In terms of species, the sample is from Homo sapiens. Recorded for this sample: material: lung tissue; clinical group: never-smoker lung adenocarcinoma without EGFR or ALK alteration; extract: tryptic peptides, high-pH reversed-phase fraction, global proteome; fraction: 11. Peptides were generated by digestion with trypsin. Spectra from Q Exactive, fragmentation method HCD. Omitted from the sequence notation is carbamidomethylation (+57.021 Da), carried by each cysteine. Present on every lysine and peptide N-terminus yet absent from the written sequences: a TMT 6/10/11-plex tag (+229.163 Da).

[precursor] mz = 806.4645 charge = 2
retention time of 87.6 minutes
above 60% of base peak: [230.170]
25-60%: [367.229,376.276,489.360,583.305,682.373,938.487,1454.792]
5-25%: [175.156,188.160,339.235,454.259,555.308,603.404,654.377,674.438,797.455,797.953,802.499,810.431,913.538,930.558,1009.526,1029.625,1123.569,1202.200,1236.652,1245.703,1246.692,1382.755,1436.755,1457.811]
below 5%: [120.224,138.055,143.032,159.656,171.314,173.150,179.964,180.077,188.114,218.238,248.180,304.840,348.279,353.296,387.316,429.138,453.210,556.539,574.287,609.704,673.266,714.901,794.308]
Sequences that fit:
1. HSEVQQANLK (prob. 0.99)
Modifications: only the fixed ones; Chemical formula: C64[13C]8H120N18[15N]2O21; Mass error: -0.1 ppm; Backbone bonds with an ion: 9 of 9; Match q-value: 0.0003; Order not fixed by the main ion series: none
Annotated peaks: {"230.170": "cleaved tag", "583.305": "b(3)", "376.276": "y(1)", "367.229": "b(1)", "682.373": "b(4)", "489.360": "y(2)", "938.487": "b(6)", "603.404": "y(3)", "339.235": "a(1)", "674.438": "y(4)", "930.558": "y(6)", "802.499": "y(5)", "810.431": "b(5)", "1029.625": "y(7)", "797.953": "parent-NH3^2", "1009.526": "b(7)", "1245.703": "y(9)", "1123.569": "b(8)", "454.259": "b(2)", "1236.652": "b(9)", "654.377": "a(4)", "555.308": "a(3)", "797.455": "parent-H2O^2", "913.538": "y(6)-NH3"}